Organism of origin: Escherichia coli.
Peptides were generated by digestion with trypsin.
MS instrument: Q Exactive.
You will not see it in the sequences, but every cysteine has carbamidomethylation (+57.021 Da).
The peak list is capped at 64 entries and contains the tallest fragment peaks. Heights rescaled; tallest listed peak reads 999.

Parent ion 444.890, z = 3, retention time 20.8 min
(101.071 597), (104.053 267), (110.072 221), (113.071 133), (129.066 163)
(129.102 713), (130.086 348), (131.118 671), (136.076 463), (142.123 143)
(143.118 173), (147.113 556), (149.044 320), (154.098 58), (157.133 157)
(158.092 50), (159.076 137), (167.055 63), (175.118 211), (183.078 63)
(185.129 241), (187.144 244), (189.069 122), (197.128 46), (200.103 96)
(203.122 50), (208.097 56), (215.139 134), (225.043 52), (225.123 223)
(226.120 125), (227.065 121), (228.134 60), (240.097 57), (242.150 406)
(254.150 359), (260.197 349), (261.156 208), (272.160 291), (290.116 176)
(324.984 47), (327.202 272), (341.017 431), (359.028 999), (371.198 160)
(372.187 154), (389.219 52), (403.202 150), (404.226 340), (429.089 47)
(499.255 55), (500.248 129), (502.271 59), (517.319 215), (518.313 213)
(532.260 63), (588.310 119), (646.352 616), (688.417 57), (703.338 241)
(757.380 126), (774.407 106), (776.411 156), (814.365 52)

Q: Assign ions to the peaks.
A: [(147.11, "y1 +K"), (261.16, "y2 +N"), (389.22, "y3 +Q"), (588.31, "y5 +AQ"), (703.34, "y6 +D"), (215.14, "b2 +LT"), (272.16, "b3 +G"), (403.20, "b4 +M"), (502.27, "b5 +V"), (129.10, "y1-H2O"), (130.09, "y1-NH3"), (372.19, "y3-NH3"), (500.25, "y4-NH3"), (814.37, "y7-NH3"), (197.13, "b2-H2O"), (254.15, "b3-H2O"), (187.14, "a2"), (290.12, "internal TGM"), (101.07, "Imm-Q"), (104.05, "Imm-M")]

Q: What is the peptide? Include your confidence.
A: LTGMVQDAQQNK (99%)

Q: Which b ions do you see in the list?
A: b2, b3, b4 and b5.

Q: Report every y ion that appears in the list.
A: y1, y2, y3, y5 and y6.

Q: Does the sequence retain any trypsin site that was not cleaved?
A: Missed cleavages: none.